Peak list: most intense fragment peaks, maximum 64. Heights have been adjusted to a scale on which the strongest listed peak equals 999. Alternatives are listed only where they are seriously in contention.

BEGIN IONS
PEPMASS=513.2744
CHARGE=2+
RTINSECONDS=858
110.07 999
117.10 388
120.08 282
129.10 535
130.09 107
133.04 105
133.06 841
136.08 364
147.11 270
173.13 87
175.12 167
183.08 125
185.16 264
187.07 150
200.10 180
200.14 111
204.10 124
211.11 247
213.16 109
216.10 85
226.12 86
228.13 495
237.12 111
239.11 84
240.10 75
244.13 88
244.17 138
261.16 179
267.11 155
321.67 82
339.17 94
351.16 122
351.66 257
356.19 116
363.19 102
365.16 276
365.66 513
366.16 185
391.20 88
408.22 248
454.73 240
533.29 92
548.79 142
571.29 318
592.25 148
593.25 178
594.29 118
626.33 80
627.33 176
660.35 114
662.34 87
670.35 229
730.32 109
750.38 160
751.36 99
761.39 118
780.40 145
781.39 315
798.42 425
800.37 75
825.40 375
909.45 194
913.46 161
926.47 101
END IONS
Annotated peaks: 120.08: imm. F; 129.10: y1-H2O; 130.09: y1-NH3; 136.08: imm. Y; 147.11: y1; 200.14: a2; 211.11: b2-NH3; 228.13: b2; 244.13: y2-NH3; 261.16: y2; 339.17: b3-NH3; 356.19: b3; 391.20: y3-NH3; 408.22: y3; 571.29: y4; 670.35: y5; 781.39: y6-NH3; 798.42: y6; 909.45: y7-NH3; 926.47: y7
Match: VQQVYFNK
P(correct): 99%
PTMs: none
Source protein: Sidoreflexin (SFXN2, A0A8D3CWA8)
Organism: Scophthalmus maximus
Order not shown by the fragments: none

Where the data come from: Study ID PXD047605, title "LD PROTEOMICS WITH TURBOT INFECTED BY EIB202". The analysed material came from Scophthalmus maximus. Sample conditions: material: liver lipid droplets; time: 48 hours post-injection; treatment: PBS injection (control). The peptides result from digestion with trypsin. For these measurements the instrument was Q Exactive HF and fragmentation was done by HCD.